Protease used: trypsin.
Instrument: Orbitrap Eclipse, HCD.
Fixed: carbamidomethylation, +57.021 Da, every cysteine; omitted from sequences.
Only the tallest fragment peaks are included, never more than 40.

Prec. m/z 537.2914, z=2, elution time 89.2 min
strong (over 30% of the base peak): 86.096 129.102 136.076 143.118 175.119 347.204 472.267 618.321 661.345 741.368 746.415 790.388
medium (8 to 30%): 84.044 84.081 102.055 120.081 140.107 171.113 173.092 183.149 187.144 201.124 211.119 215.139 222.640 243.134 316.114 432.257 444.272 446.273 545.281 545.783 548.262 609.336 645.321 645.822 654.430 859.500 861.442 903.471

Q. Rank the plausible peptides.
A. GLLELNQMR [0.99]

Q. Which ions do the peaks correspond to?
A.
m/z 175.119: y(1)+
m/z 548.262: y(4)+
m/z 661.345: y(5)+
m/z 790.388: y(6)+
m/z 903.471: y(7)+
m/z 171.113: b(2)+
m/z 143.118: a(2)+
m/z 84.044: imm. E-H2O
m/z 86.096: imm. L/I
m/z 102.055: imm. E
Apparently also in the isolation window: ARPFPDGLAEDIDKGEVSAR/4 at m/z 536.52, with y(4)+ 432.257, b(4)+ 472.267, y(6)+ 618.321, b(7)+ 741.368, y(7)+ 746.415, y(8)+ 861.442